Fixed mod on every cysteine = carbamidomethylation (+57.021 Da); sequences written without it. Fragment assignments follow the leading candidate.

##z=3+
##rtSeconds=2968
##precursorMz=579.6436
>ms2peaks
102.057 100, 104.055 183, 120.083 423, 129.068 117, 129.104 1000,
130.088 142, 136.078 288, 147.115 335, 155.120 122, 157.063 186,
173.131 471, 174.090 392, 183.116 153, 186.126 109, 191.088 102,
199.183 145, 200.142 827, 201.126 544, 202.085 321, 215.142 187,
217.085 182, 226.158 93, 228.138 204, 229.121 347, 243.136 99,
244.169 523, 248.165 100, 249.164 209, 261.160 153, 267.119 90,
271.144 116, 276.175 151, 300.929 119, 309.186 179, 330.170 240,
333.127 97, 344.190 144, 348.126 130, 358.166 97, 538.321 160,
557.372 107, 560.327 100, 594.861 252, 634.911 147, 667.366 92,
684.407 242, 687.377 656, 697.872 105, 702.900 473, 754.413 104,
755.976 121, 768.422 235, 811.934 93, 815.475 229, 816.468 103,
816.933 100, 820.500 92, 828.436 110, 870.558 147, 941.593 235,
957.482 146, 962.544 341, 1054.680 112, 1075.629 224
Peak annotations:
- y1+ +K, 147.115
- y2+ +N, 261.160
- y6+, 687.377
- y6++, 344.190
- y7+ +K, 815.475
- y8+ +F, 962.544
- y9+ +I, 1075.629
- y9++, 538.321
- y10++ +I, 594.861
- y12++ +SE, 702.900
- y13++ +M, 768.422
- y14++ +S, 811.934
- b2+ +NS, 202.085
- b3+ +M, 333.127
- y1-H2O+, 129.104
- y1-NH3+, 130.088
- a2+, 174.090
- internal-SEI, 330.170
- internal-MSE, 348.126
- imm(E), 102.057
- imm(M), 104.055
- imm(F), 120.083
Matches:
* NSMSEIIFKPESLNK - confident, 99%
Theoretical neutral mass: 1735.8815 Da
Mass error: +15.8 ppm
Protein match: Cell division protein DivIB (divIB, A0A1D2KPT4)

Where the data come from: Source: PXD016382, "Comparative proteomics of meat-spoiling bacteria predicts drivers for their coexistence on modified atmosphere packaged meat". Sample conditions: material: bacterial cells; medium: meat simulation medium; time: exponential growth phase. Proteolysis was carried out with trypsin. Fragmentation was carried out by HCD, with Q Exactive HF-X as the instrument.